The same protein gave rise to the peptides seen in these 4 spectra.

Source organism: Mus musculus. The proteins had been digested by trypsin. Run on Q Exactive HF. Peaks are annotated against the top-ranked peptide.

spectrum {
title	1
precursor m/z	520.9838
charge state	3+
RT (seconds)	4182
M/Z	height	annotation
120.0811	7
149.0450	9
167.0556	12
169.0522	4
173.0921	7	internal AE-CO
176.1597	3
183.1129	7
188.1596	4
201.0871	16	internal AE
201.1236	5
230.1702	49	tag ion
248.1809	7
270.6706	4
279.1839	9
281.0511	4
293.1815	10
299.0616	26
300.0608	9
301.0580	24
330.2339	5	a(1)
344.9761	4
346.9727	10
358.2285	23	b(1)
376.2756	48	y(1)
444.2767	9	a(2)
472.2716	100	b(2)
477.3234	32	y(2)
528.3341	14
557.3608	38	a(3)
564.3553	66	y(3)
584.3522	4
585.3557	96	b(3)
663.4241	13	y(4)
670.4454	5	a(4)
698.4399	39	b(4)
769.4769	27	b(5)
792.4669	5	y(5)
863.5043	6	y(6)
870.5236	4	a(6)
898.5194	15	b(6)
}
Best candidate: (+229.16)-QNLIAEVSTK(+229.16)
Confidence: very high, 99%

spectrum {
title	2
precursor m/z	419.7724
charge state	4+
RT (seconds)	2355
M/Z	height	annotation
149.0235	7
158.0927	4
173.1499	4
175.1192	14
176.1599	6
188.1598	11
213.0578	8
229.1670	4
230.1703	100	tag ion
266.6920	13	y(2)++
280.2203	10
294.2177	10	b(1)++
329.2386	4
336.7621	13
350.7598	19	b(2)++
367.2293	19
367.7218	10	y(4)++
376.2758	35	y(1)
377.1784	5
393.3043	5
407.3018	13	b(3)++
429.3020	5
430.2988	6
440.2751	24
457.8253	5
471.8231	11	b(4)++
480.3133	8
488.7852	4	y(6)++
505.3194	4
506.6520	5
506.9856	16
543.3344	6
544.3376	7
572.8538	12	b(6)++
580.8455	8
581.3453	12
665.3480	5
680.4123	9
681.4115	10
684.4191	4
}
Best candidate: (+229.16)-K(+229.16)ILESDRK(+229.16)
Confidence: very high, 99%

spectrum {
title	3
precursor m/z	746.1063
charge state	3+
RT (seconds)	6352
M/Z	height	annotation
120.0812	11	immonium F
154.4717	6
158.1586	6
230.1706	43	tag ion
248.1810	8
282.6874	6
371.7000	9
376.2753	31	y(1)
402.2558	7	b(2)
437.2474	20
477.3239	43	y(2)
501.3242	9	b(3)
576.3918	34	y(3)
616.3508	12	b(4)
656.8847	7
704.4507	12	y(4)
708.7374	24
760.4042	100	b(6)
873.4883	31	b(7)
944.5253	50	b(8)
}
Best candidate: (+229.16)-TAVDSGIALLTNFQVTK(+229.16)
Confidence: very high, 99%

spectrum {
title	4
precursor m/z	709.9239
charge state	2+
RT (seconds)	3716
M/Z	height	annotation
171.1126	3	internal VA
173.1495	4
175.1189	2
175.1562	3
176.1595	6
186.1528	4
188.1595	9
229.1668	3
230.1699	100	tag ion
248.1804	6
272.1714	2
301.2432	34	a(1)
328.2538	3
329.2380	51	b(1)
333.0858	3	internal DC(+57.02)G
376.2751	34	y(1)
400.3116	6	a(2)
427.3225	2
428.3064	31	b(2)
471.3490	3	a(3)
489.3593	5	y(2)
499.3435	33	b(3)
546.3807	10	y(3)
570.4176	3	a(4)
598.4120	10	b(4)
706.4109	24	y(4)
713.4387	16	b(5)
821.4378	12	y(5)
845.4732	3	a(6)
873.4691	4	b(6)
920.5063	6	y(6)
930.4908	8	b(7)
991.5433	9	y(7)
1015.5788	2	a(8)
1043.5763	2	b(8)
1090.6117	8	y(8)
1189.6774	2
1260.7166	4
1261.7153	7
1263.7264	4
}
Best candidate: (+229.16)-VVAVDC(+57.02)GIK(+229.16)
Confidence: very high, 99%

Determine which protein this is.
Carbamoyl-phosphate synthase [ammonia], mitochondrial (Cps1, Q8C196).

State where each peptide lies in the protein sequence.
QNLIAEVSTK (198-207), VVAVDCGIK (220-228), KILESDRK (280-287), TAVDSGIALLTNFQVTK (1455-1471).

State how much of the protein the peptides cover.
A total of 44 of 1500 residues (3%).